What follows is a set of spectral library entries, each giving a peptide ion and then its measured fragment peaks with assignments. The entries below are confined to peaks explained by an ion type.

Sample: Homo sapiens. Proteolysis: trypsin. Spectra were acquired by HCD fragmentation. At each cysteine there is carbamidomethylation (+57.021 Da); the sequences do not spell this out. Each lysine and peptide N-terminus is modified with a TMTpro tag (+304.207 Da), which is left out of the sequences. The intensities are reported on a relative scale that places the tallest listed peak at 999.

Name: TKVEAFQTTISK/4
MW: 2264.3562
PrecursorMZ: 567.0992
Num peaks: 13
120.0807 524 imm. F
305.2152 136 tag ion
419.7869 171 b2(2+)
451.3209 665 y1
469.3214 212 b3(2+)
533.8427 621 b4(2+)
538.3532 836 y2
569.3611 999 b5(2+)
642.8953 508 b6(2+)
651.4399 206 y3
706.9248 234 b7(2+)
748.4437 103 b8-H2O(2+)
752.4848 79 y4
Confidence: confident

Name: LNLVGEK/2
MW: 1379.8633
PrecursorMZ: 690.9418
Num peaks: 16
305.2158 623 tag ion
390.3055 315 a1
418.3005 629 b1
451.3216 703 y1
532.3439 665 b2
580.3656 161 y2
617.4319 293 a3
637.3858 999 y3
645.4272 761 b3
716.5024 122 a4
736.4550 416 y4
744.4957 676 b4
801.5208 160 b5
849.5408 171 y5
930.5590 201 b6
963.5817 253 y6
Confidence: confident

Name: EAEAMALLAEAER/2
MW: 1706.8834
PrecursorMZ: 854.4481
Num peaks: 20
175.1189 999 y1
201.0869 169 internal-AE
305.2160 204 tag ion
375.1988 561 y3
406.2622 167 a1
434.2572 511 b1
505.2928 170 b2
575.2773 166 y5
634.3354 300 b3
688.3611 146 y6
705.3745 470 b4
801.4465 165 y7
836.4111 322 b5
872.4821 198 y8
907.4516 701 b6
1003.5199 188 y9
1020.5369 379 b7
1074.5580 531 y10
1203.6055 214 y11
1274.6383 708 y12
Confidence: confident

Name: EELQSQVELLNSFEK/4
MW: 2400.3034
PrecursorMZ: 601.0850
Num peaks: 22
120.0807 999 imm. F
202.0821 68 internal-NS
215.1389 83 internal-EL-CO
216.0978 222 internal-QS
228.1342 76 internal-QV
229.1182 169 internal-VE
243.1338 70 internal-EL
305.2151 127 tag ion
315.1662 94 internal-SQV
434.2586 204 b1
451.3214 713 y1
562.3516 136 y2-H2O
563.3007 956 b2
580.3634 633 y2
648.3898 75 a3
676.3843 583 b3
727.4319 168 y3
804.4423 291 b4
814.4629 106 y4
891.4742 99 b5
928.5065 75 y5
1019.5336 119 b6
Confidence: confident